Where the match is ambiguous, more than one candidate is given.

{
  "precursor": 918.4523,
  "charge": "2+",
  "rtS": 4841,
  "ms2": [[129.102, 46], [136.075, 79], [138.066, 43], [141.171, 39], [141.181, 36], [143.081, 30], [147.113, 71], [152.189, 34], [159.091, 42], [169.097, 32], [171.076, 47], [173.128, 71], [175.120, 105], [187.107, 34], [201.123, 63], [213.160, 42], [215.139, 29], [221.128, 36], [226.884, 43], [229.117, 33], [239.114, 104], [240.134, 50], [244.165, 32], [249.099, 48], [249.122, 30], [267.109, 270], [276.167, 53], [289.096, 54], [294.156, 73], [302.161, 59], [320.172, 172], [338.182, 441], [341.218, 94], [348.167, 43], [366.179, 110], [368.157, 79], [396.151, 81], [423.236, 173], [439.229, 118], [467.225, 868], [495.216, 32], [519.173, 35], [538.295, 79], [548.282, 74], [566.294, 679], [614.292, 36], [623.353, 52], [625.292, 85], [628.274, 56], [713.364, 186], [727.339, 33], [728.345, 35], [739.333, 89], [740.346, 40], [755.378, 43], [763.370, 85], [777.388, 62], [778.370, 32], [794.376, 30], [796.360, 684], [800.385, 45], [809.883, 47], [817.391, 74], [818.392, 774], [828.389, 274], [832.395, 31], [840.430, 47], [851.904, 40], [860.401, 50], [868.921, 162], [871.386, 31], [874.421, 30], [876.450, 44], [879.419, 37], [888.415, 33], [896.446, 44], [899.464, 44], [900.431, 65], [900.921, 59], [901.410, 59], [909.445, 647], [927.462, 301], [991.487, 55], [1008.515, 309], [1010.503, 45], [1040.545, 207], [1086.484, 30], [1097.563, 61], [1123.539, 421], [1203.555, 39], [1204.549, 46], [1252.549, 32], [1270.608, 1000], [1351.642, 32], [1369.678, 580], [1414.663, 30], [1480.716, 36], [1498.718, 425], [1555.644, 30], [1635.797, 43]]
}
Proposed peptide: VTHEVFDVLGNSDFTR
Confidence: very strong
Modified residues: none
Elemental formula: C81H122N22O27
Calculated mass: 1834.8850 Da
Matched intensity: 80%
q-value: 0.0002
From protein: Phosphoenolpyruvate carboxykinase [GTP] (WBGene00203302, A0A2A6BPQ9)
Measured neutral mass: 1834.890 Da
Matched peaks: a(2) at 173.128, y(1) at 175.120, b(2) at 201.123, internal-VL at 213.160, internal-FT-CO at 221.128, internal-EV at 229.117, internal-TH at 239.114, internal-HE-H2O at 249.099, internal-FT at 249.122, internal-HE at 267.109, y(2) at 276.167, b(3)-H2O at 320.172, b(3) at 338.182, internal-HEV-H2O at 348.167, internal-HEV at 366.179, internal-THE at 368.157, y(3) at 423.236, a(4) at 439.229, b(4) at 467.225, a(5) at 538.295, b(5)-H2O at 548.282, b(5) at 566.294, y(5) at 625.292, b(6) at 713.364, y(6) at 739.333, y(7) at 796.360, y(14)-NH3++ at 809.883, y(14)++ at 818.392, b(7) at 828.389, y(15)-NH3++ at 860.401, y(15)++ at 868.921, a(8) at 899.464, y(8) at 909.445, b(8) at 927.462, y(9)-NH3 at 991.487, y(9) at 1008.515, b(9) at 1040.545, b(10) at 1097.563, y(10) at 1123.539, y(11) at 1270.608, y(12) at 1369.678, y(13)-H2O at 1480.716, y(13) at 1498.718

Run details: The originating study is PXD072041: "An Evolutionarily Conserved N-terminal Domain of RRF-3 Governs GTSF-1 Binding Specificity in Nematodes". The study's record names Caenorhabditis briggsae and Pristionchus pacificus. Experimental condition: material: whole animals (gravid adults); genotype: wild type; treatment: IgG control (rabbit IgG); time: adult; extract: immunoprecipitation. Enzyme used for proteolysis: trypsin. Spectra from Q Exactive Plus, fragmentation method HCD.